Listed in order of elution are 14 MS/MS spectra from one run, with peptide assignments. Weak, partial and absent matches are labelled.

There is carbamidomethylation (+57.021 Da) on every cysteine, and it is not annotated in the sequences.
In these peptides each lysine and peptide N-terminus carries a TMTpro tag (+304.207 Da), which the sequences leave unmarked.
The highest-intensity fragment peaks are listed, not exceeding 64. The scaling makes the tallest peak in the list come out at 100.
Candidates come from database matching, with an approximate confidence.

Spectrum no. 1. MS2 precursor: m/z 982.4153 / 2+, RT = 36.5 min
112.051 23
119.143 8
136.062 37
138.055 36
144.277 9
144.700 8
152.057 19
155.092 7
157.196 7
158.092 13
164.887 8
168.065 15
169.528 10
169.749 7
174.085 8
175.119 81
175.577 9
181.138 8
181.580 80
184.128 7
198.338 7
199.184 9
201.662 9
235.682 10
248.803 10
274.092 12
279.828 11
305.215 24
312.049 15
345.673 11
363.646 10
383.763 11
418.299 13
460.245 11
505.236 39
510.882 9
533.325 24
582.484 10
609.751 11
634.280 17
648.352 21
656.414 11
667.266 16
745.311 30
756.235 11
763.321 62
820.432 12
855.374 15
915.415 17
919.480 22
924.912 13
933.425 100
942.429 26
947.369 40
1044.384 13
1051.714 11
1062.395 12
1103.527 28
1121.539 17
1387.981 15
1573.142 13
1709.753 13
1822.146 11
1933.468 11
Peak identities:
- 158.09: y1-NH3
- 175.12: y1
- 305.22: cleaved tag
- 418.30: b1
- 505.24: y5
- 533.33: b2
- 609.75: y11-H3PO4++
- 634.28: y6
- 648.35: b3
- 667.27: y12-H3PO4++
- 745.31: y7-H2O
- 763.32: y7
- 919.48: b5
- 933.43: p-H3PO4++
- 947.37: y9-H3PO4
- 1062.40: y10-H3PO4
- 1103.53: b7-H3PO4
Best hit: IDDRDS[+79.9663]DEEGASDR, 99%
Monoisotopic mass: 1962.8129 Da; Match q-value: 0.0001; Stretches of unproven order: R4-D5, S6-D7, G10-D13

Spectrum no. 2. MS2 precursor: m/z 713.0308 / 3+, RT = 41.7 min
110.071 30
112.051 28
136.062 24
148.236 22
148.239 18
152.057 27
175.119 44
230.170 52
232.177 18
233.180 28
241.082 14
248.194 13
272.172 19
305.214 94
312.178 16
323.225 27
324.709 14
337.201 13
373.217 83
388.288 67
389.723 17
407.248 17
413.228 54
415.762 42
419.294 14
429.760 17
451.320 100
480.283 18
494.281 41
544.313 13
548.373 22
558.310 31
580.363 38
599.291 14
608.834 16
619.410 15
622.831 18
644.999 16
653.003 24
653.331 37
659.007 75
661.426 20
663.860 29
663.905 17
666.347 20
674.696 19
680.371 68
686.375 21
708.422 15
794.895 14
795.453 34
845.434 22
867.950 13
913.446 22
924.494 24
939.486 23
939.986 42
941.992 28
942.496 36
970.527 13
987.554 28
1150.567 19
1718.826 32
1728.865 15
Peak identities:
- 305.21: cleaved tag
- 373.22: b4-H3PO4++
- 429.76: b5-H3PO4++
- 451.32: y1
- 494.28: b6-H3PO4++
- 558.31: b7-H3PO4++
- 580.36: y2
- 622.83: b8-H3PO4++
- 666.35: b9-H3PO4++
- 680.37: p-H3PO4+++
- 708.42: y3
- 794.90: b11-H3PO4++
- 795.45: y4
- 924.49: y5
- 987.55: b6-H3PO4
Best hit: RSQS[+79.9663]IEQESQEK, 95%
Monoisotopic mass: 2136.0709 Da; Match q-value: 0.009; Stretches of unproven order: R1-Q7

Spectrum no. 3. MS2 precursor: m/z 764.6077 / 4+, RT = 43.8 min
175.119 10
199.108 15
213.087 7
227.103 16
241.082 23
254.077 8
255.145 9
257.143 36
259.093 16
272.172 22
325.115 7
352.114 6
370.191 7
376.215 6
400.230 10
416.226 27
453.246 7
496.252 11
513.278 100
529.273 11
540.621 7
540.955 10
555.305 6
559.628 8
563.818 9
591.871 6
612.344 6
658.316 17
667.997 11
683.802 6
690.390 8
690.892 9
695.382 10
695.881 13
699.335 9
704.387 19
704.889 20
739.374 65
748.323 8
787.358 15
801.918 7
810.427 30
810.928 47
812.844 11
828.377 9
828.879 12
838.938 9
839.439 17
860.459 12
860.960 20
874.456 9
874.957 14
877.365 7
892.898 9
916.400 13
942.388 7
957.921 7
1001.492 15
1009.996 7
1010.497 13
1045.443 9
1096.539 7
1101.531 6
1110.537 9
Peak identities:
- 175.12: y1
- 199.11: int. EP-CO
- 213.09: int. PD
- 227.10: int. EP
- 241.08: int. EE-H2O
- 257.14: y5++
- 259.09: int. EE
- 370.19: y7++
- 376.22: b7+++
- 416.23: y4
- 496.25: y5-NH3
- 513.28: y5
- 540.62: b12+++
- 540.96: b12+++ isotope
- 555.31: b7-NH3++
- 559.63: b13+++
- 563.82: b7++
- 612.34: b8++
- 695.38: b10-H2O++
- 695.88: b10-H2O++ isotope
- 704.39: b10++
- 704.89: b10++ isotope
- 739.37: y7
- 801.92: b12-NH3++
- 810.43: b12++
- 810.93: b12++ isotope
- 838.94: b13++
- 839.44: b13++ isotope
- 874.46: b14++
- 874.96: b14++ isotope
- 916.40: y19-H3PO4++
- 1010.00: b17-H3PO4++
- 1010.50: b17-H3PO4++ isotope
Best hit: RREEGPPPPSPDGASS[+79.9663]DAEPEPPSGR, 50% / RREEGPPPPSPDGAS[+79.9663]SDAEPEPPSGR, 40%
Localization is not certain.

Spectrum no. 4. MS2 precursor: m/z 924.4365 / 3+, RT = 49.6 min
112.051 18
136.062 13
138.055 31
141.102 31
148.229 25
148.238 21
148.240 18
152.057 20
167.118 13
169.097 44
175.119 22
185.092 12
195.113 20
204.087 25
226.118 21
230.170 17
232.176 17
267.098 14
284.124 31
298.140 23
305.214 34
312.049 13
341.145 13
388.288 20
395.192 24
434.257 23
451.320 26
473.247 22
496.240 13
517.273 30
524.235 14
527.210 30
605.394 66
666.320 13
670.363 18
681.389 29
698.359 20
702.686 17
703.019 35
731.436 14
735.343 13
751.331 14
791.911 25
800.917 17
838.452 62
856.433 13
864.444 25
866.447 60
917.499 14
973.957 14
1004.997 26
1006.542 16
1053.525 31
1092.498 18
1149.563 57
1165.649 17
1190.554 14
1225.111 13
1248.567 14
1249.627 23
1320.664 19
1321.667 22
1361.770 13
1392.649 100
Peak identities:
- 175.12: y1
- 305.21: cleaved tag
- 434.26: b1
- 517.27: y5
- 681.39: y10++
- 1165.65: y8
- 1361.77: y10
Best hit: EM[+15.9949]S[+79.9663]GSNETSSPVSEKPSASR, 45% / EM[+15.9949]SGS[+79.9663]NETSSPVSEKPSASR, 20% / EM[+15.9949]SGSNETSS[+79.9663]PVSEKPSASR, 15% / anything else, 20%
Localization is not certain.

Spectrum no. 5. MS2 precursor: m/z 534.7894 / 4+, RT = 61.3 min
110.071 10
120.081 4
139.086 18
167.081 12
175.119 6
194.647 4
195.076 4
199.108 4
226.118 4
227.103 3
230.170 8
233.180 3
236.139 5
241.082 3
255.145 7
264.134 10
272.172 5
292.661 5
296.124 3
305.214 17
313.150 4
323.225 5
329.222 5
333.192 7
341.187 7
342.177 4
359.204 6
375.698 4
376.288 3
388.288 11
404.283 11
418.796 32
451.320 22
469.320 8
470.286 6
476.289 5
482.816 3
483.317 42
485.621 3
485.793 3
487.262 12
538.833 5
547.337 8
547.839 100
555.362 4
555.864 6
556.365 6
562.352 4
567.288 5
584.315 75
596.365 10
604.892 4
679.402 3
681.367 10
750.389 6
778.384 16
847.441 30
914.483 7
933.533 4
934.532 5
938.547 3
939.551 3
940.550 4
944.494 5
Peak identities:
- 175.12: y1
- 199.11: int. EP-CO
- 226.12: int. PQ
- 227.10: int. EP
- 255.15: y2-NH3
- 272.17: y2
- 292.66: y5++
- 305.21: cleaved tag
- 313.15: int. PQS
- 341.19: y6++
- 342.18: y3-NH3
- 359.20: y3
- 375.70: y7-H3PO4++
- 376.29: a1
- 404.28: b1
- 418.80: b2++
- 483.32: b3++
- 487.26: y4
- 538.83: b4-H2O++
- 547.84: b4++
- 562.35: int. KE
- 567.29: y5-NH3
- 584.32: y5
- 596.37: b5++
- 679.40: b7-H3PO4++
- 681.37: y6
- 750.39: y7-H3PO4
- 847.44: y8-H3PO4
- 944.49: y9-H3PO4
Best hit: VKEEPPS[+79.9663]PPQSPR, 99%
Monoisotopic mass: 2135.1273 Da; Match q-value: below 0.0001; Stretches of unproven order: P6-S7

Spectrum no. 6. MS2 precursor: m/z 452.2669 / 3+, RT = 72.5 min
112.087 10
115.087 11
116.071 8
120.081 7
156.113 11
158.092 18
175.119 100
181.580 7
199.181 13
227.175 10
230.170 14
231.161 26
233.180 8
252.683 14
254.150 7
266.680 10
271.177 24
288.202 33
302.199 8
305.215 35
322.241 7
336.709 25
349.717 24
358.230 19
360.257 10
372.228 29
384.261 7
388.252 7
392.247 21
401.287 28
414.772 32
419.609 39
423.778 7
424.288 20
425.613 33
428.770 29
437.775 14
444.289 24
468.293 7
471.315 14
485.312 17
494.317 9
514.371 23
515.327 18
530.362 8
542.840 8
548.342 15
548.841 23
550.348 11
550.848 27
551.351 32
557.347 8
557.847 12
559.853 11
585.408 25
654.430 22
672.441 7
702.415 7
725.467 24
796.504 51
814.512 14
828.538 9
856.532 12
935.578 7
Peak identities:
- 112.09: imm R-NH3
- 158.09: y1-NH3
- 175.12: y1
- 199.18: int. LL-CO
- 227.18: int. LL
- 231.16: b1++
- 266.68: b2++
- 271.18: y2-NH3
- 288.20: y2
- 302.20: b3++
- 305.22: cleaved tag
- 336.71: b4-H3PO4++
- 372.23: b5-H3PO4++
- 384.26: y3-NH3
- 401.29: y3
- 419.61: p-H3PO4+++
- 428.77: b6-H3PO4++
- 485.31: b7-H3PO4++
- 514.37: y4
- 515.33: b2-NH3
- 585.41: y5
- 654.43: y6-H3PO4
- 725.47: y7-H3PO4
- 796.50: y8-H3PO4
- 856.53: b6-H3PO4
Best hit: RAAS[+79.9663]ALLLR, 99%
Monoisotopic mass: 1353.7818 Da; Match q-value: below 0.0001; Stretches of unproven order: none

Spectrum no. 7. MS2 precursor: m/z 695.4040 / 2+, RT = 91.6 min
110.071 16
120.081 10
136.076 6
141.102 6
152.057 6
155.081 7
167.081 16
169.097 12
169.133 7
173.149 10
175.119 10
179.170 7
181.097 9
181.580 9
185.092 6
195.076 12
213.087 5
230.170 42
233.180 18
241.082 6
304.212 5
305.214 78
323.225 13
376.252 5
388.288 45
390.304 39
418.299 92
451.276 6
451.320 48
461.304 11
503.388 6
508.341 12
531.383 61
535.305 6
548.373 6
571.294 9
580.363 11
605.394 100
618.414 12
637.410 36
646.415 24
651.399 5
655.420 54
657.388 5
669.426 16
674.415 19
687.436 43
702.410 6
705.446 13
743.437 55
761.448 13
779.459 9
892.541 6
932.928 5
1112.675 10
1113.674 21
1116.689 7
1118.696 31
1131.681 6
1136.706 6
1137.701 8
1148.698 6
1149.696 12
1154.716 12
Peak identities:
- 305.21: cleaved tag
- 390.30: a1
- 418.30: b1
- 451.32: y1
- 503.39: a2
- 508.34: y2
- 531.38: b2
- 605.39: y3
- 618.41: b3
- 646.42: p-H3PO4++
- 674.42: y4-H3PO4
- 687.44: b4-H3PO4
- 761.45: y5-H3PO4
Best hit: LLSS[+79.9663]PGK, 99%
Monoisotopic mass: 1388.7926 Da; Stretches of unproven order: none

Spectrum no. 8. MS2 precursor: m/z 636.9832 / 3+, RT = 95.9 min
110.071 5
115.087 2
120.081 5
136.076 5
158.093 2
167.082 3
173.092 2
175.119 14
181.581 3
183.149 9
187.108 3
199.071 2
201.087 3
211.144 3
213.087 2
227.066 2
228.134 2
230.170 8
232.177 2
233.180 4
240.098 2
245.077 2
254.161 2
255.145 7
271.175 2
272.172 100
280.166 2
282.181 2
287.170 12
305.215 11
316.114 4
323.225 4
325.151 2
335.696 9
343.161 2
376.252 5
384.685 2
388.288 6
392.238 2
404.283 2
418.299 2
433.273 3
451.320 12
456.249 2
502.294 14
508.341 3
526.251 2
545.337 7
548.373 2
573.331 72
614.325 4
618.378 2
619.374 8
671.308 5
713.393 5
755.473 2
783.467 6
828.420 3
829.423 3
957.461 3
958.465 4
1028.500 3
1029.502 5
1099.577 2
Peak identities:
- 158.09: y1-NH3
- 173.09: int. AE-CO
- 175.12: y1
- 183.15: int. PL-CO
- 201.09: int. AE
- 211.14: int. PL
- 213.09: int. DP
- 227.07: int. ED-H2O
- 228.13: int. VQ
- 245.08: int. ED
- 254.16: y2-H2O
- 255.15: y2-NH3
- 272.17: y2
- 282.18: int. APL
- 305.22: cleaved tag
- 316.11: int. AED
- 343.16: int. DVQ
- 376.25: b1
- 433.27: b2
- 502.29: b3-H3PO4
- 526.25: int. PLAED
- 573.33: b4-H3PO4
- 614.33: y5
- 671.31: b4
- 713.39: y6
- 783.47: b6-H3PO4
- 828.42: y7
- 957.46: y8
- 1028.50: y9
Best hit: AGS[+79.9663]APLAEDVQVDPR, 99%
Monoisotopic mass: 1907.9315 Da; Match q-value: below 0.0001; Stretches of unproven order: S3-A4, P5-L6, Q11-D13

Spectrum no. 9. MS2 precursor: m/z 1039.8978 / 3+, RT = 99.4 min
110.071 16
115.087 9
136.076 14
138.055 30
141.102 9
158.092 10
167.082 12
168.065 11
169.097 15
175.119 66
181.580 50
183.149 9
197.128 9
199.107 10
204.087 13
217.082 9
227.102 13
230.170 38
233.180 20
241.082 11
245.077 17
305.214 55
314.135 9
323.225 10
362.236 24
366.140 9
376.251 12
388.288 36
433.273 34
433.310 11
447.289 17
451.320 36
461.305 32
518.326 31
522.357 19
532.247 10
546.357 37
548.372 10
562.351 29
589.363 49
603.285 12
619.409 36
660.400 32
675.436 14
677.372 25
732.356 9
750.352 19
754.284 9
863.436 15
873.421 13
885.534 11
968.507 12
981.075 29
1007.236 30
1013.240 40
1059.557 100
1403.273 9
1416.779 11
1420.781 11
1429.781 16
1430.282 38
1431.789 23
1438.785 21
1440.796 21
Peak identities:
- 136.08: imm Y
- 158.09: y1-NH3
- 175.12: y1
- 305.21: cleaved tag
- 362.24: b1
- 433.31: a2
- 461.31: b2
- 532.25: y5
- 562.35: b3
- 603.29: y6
- 675.44: b4
- 750.35: y7
- 863.44: y8
- 981.08: b13-H3PO4++
- 1007.24: p-H3PO4+++
- 1059.56: y10
Best hit: GVTIPYRPKPSSS[+79.9663]PVIFAGGQDR, 75% / GVTIPYRPKPSS[+79.9663]SPVIFAGGQDR, 5% / GVTIPYRPKPS[+79.9663]SSPVIFAGGQDR, 5% / anything else, 15%
Localization is not certain.

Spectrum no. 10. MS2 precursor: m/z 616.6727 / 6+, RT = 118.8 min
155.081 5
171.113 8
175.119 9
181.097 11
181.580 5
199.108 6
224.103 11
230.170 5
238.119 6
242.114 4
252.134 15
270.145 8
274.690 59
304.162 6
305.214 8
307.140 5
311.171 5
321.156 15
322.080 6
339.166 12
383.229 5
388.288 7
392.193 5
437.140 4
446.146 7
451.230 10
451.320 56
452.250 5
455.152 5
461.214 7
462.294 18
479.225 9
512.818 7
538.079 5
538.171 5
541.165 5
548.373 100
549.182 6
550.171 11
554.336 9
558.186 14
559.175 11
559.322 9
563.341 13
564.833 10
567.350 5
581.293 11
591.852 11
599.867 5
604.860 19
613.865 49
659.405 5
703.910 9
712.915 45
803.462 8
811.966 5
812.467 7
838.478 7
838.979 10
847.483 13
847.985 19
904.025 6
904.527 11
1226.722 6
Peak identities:
- 155.08: int. PG
- 171.11: int. TP-CO
- 181.10: int. TP-H2O
- 199.11: int. TP
- 224.10: int. PGS-H2O
- 242.11: int. PGS
- 252.13: int. PPG
- 270.15: int. PTA
- 274.69: y2++
- 305.21: cleaved tag
- 322.08: int. PGS[+79.9663]
- 339.17: int. SPPG
- 383.23: int. PTAI
- 451.32: y1
- 452.25: int. PPGSL
- 462.29: b3++
- 512.82: b4++
- 548.37: y2
- 554.34: b5-H2O++
- 563.34: b5++
- 564.83: y8++
- 567.35: int. PTAILA
- 581.29: int. PPGSLE
- 604.86: b6-H2O++
- 613.87: b6++
- 659.41: y3-H2O
- 703.91: b8-H2O++
- 712.92: b8++
- 811.97: b10++
- 812.47: b10++ isotope
- 838.48: b11-H2O++
- 838.98: b11-NH3++
- 847.48: b11++
- 847.99: b11++ isotope
- 904.03: b12++
- 904.53: b12++ isotope
- 1226.72: b6
Best hit: KADTTTPTPTAILAPGS[+79.9663]PASPPGSLEPK, 45% / KADTTTPTPTAILAPGSPAS[+79.9663]PPGSLEPK, 40%
Localization is not certain.

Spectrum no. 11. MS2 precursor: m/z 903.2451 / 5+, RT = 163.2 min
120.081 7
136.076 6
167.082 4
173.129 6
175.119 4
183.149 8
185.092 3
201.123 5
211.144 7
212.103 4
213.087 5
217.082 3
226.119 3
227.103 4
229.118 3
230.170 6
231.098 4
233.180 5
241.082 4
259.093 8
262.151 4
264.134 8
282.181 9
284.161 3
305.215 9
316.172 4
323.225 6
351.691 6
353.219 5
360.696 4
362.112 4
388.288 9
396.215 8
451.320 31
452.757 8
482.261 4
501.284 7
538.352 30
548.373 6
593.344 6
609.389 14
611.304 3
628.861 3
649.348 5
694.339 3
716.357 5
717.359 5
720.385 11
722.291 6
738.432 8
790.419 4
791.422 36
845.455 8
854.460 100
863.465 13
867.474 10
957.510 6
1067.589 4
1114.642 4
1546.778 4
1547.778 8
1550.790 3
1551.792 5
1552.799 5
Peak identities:
- 282.18: int. ALP
- 305.22: cleaved tag
- 353.22: int. AALP
- 362.11: int. PPS[+79.9663]
- 451.32: y1
- 482.26: int. PLAAE
- 538.35: y2
- 609.39: y3
- 611.30: int. PLAAEE
- 649.35: b3
- 720.39: b4
- 738.43: y4
- 791.42: b5
- 867.47: y5
- 1067.59: y7
- 1114.64: b8
Best hit: DQTAALPLAAEETANLPPS[+79.9663]PPPS[+79.9663]PASEQTVTVEEASK, 45% / DQTAALPLAAEETANLPPSPPPS[+79.9663]PAS[+79.9663]EQTVTVEEASK, 10% / DQTAALPLAAEETANLPPS[+79.9663]PPPSPAS[+79.9663]EQTVTVEEASK, 10% / DQTAALPLAAEETANLPPSPPPS[+79.9663]PASEQT[+79.9663]VTVEEASK, 5% / anything else, 30%
Localization is not certain.

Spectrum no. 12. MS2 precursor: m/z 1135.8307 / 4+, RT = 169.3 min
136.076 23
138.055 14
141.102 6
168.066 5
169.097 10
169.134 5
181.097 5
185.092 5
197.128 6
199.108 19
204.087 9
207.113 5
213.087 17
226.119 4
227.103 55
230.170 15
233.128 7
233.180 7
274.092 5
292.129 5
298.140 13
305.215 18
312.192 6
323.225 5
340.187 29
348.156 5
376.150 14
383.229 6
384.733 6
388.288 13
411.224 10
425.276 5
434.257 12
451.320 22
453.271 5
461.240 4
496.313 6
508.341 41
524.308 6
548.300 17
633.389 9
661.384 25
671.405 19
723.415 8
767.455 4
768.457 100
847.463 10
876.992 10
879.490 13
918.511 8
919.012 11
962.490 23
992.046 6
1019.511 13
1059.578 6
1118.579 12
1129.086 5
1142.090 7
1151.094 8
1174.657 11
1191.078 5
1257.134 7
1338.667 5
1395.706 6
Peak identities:
- 136.08: imm Y
- 141.10: int. AP-CO
- 169.10: int. AP
- 181.10: int. TP-H2O
- 185.09: int. PD-CO
- 199.11: int. TP
- 213.09: int. PD
- 226.12: int. QP
- 227.10: int. PE
- 292.13: int. YQ
- 298.14: int. APE
- 305.22: cleaved tag
- 340.19: int. PEI
- 376.15: int. PDY
- 384.73: y4++
- 411.22: int. IAPE
- 434.26: b1
- 451.32: y1
- 453.27: int. PEII
- 508.34: y2
- 524.31: int. PEIIA
- 548.30: b2
- 633.39: a3
- 661.38: b3
- 671.41: y3
- 768.46: y4
- 847.46: b4
- 876.99: b10++
- 879.49: y5-NH3
- 918.51: b11-H3PO4++
- 919.01: b11-H3PO4++ isotope
- 962.49: b5
- 992.05: b12-H3PO4++
- 1019.51: b6
- 1059.58: y6
- 1118.58: b7
- 1142.09: y18-NH3++
- 1151.09: b15-H3PO4++
- 1191.08: b15-H2O++
- 1257.13: b17-H3PO4++
- 1338.67: b18-H3PO4++
Best hit: ENIWDGVTTKT[+79.9663]FCGTPDYIAPEIIAYQPYGK, 60% / ENIWDGVTT[+79.9663]KTFCGTPDYIAPEIIAYQPYGK, 15% / ENIWDGVT[+79.9663]TKTFCGTPDYIAPEIIAYQPYGK, 15%
Localization is not certain.

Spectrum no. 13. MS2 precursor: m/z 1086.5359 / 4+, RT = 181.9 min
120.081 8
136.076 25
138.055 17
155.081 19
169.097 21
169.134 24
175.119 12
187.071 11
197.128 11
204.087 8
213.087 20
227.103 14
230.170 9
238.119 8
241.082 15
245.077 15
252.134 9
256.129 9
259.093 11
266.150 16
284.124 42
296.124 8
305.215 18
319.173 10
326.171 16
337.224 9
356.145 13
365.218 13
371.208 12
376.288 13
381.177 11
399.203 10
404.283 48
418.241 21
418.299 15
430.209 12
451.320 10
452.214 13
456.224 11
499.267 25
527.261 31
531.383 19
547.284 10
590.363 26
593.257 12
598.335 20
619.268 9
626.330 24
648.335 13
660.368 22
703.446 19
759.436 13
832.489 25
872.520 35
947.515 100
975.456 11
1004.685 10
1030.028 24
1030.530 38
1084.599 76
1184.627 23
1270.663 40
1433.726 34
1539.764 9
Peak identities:
- 120.08: imm F
- 136.08: imm Y
- 155.08: int. PG
- 169.10: int. PA
- 169.13: int. PV-CO
- 175.12: y1
- 187.07: int. GE
- 197.13: int. PV
- 213.09: int. DP
- 227.10: int. PE
- 241.08: int. EE-H2O
- 245.08: int. ED
- 252.13: int. PPG
- 259.09: int. EE
- 266.15: int. PAP
- 284.12: int. DPA
- 305.22: cleaved tag
- 319.17: y3
- 326.17: int. PDL
- 356.15: int. PEE
- 365.22: int. PAPV
- 376.29: a1
- 381.18: int. PGEP
- 399.20: int. PPGF
- 404.28: b1
- 418.24: y4
- 430.21: int. PGFGA
- 452.21: int. PGEPA
- 456.22: int. PPGFG
- 527.26: int. PPGFGA
- 547.28: y5
- 590.36: b2
- 660.37: y6
- 703.45: b3
- 759.44: y7
- 832.49: b4
- 872.52: y8
- 947.52: b5
- 1030.03: y20++
- 1030.53: y20++ isotope
- 1084.60: y10
- 1184.63: b8-H3PO4
- 1270.66: y12
- 1433.73: y13
- 1539.76: b11-H3PO4
Best hit: VWLEDPAS[+79.9663]PEEPGEPAPVPPGFGAVYGEPDLVLEVSGR, 90%
Monoisotopic mass: 4342.1047 Da; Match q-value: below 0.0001; Stretches of unproven order: P6-V18, P19-V25, G27-E28, P29-D30, S36-G37

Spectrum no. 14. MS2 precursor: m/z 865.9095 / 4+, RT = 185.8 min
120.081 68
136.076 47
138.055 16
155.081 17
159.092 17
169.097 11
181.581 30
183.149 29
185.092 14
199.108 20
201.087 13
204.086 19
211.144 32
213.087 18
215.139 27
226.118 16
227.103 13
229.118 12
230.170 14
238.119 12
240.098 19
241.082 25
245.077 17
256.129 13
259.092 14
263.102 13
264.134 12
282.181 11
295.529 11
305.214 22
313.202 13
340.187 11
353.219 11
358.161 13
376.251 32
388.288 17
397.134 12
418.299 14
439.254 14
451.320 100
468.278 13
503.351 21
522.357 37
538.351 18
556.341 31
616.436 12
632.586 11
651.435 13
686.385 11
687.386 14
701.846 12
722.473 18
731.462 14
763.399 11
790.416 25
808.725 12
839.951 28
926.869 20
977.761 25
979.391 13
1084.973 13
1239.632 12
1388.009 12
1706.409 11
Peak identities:
- 305.21: cleaved tag
- 451.32: y1
- 503.35: b2
- 522.36: y2
- 616.44: b3
- 722.47: y4
- 731.46: b4
Best hit: VVIDS[+79.9663]DTEDS[+79.9663]GSDENLDQELLSLAK, 25% / VVIDS[+79.9663]DTEDSGS[+79.9663]DENLDQELLSLAK, 20% / VVIDS[+79.9663]DT[+79.9663]EDSGSDENLDQELLSLAK, 15% / VVIDSDT[+79.9663]EDS[+79.9663]GSDENLDQELLSLAK, 10% / anything else, 30%
Localization is not certain.

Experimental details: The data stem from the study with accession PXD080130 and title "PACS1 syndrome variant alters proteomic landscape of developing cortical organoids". Source species: Homo sapiens. The sample: material: cortical organoids. Protein digestion was performed with trypsin. The peptide ions were fragmented by HCD; the mass spectrometer was Orbitrap Fusion Lumos.